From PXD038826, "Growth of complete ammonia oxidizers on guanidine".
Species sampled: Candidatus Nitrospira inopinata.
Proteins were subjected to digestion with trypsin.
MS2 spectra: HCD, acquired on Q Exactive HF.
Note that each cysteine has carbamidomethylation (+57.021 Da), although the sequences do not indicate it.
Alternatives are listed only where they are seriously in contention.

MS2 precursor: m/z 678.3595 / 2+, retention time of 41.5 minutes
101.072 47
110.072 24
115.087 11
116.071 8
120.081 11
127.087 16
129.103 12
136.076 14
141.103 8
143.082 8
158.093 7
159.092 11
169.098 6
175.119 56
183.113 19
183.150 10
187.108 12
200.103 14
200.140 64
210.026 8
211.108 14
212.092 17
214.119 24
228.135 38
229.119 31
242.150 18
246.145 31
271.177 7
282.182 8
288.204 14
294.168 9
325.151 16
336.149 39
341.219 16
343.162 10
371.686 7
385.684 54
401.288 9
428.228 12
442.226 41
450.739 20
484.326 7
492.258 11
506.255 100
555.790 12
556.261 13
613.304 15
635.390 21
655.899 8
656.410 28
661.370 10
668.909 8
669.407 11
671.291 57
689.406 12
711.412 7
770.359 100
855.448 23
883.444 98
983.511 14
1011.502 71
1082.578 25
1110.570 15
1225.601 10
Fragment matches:
imm(Q) 101.072
imm(H) 110.072
imm(F) 120.081
internal-VN 214.119
y2-H2O 228.135
y2-NH3 229.119
internal-IQ 242.150
y2 246.145
b2 294.168
b5++ 336.149
internal-VIQ 341.219
b6++ 385.684
b7++ 442.226
b8++ 506.255
b9++ 555.790
b4 556.261
b5 671.291
b6 770.359
a7 855.448
b7 883.444
a8 983.511
b8 1011.502
a9 1082.578
b9 1110.570
Top hit: HRFDDVIQVNL
Estimated probability: 0.99
Molecular formula: C60H94N18O18 | Share of listed intensity explained: 62% | Bond coverage: 7 of 10 | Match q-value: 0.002 | Source protein: Uncharacterized protein (NITINOP_2008, A0A0S4KX29) | Organism: Candidatus Nitrospira | Precursor neutral mass: 1354.704 Da